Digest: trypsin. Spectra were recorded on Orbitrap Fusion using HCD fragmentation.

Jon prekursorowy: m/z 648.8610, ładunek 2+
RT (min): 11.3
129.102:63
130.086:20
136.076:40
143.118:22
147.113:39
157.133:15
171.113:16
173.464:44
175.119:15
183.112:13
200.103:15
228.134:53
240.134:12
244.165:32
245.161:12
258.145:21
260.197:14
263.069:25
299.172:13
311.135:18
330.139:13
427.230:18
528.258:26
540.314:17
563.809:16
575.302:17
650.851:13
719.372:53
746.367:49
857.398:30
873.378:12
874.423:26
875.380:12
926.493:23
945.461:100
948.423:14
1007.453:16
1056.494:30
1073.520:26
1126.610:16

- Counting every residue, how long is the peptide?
  It contains 12 residues.

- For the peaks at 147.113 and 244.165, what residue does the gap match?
  Peak-to-peak difference 97.052; matches proline (P), residue mass 97.053.

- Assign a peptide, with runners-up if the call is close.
    AVSIEEKPAQPK (0.99)

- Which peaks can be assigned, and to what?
  129.102 → y(1)-H2O
130.086 → y(1)-NH3
143.118 → a(2)
147.113 → y(1)
171.113 → b(2)
240.134 → b(3)-H2O
244.165 → y(2)
258.145 → b(3)
540.314 → y(5)
563.809 → y(10)(2+)
926.493 → y(8)
1126.610 → y(10)

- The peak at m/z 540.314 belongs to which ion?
  The peak at m/z 540.314 belongs to y(5), i.e. the last 5 residues (PAQPK), charge 1+.

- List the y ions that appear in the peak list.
  y1, y2, y5, y8 and y10.

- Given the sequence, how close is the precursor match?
  A theoretical m/z of 648.8615 puts the error at -0.8 ppm.